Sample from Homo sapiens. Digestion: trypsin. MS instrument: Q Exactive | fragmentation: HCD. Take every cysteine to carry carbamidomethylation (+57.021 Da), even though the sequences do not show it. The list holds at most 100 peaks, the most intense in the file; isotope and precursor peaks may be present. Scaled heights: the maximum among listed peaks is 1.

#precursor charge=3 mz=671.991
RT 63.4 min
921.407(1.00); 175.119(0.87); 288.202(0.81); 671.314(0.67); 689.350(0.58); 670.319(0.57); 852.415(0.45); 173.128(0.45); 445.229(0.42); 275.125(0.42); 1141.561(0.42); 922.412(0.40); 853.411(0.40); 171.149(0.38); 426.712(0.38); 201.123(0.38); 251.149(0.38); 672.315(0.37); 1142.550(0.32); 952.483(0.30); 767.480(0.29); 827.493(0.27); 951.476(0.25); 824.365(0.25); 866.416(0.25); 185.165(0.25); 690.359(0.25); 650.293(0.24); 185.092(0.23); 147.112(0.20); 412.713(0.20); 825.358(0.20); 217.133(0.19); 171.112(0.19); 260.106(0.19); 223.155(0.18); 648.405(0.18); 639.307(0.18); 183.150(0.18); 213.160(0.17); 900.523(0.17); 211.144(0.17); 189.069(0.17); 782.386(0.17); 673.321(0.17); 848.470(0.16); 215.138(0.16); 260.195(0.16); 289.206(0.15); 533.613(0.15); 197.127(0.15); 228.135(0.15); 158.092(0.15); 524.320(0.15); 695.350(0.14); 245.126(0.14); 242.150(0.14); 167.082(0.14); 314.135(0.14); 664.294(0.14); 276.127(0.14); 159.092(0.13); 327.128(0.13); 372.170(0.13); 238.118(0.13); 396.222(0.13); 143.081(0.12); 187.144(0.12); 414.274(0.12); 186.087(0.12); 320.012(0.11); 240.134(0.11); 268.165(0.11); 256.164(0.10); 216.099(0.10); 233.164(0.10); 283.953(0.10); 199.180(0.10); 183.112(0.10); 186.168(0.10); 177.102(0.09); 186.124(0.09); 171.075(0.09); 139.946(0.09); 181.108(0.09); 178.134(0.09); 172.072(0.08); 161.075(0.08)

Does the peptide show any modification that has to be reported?
No.

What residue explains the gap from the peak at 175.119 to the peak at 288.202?
The gap amounts to 113.083; the matching residue is leucine or isoleucine (L/I) at residue mass 113.084.

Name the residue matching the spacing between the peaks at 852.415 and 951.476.
For a gap of 99.061, the match is valine (V), with residue mass 99.068.

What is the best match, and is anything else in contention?
HHGIPFYVAAPSSSCDLR (99%)

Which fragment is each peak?
158.092: y1-NH3; 175.119: y1; 240.134: internal AAP; 242.150: internal VAA; 268.165: internal GIP; 275.125: b2; 276.127: b2 13C; 288.202: y2; 289.206: y2 13C; 314.135: b3-H2O; 426.712: b7^2; 445.229: b4; 650.293: y5; 689.350: b6; 690.359: b6 13C; 824.365: y7; 852.415: b7; 853.411: b7 13C; 921.407: y8; 922.412: y8 13C; 951.476: b8; 952.483: b8 13C

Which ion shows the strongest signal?
m/z 921.407 represents y8, namely the last 8 residues (PSSSCDLR), charge 1+.

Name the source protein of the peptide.
Methylthioribose-1-phosphate isomerase (MRI1, Q9BV20), residues 271 to 288.

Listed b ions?
b2, b4, b6, b7 and b8.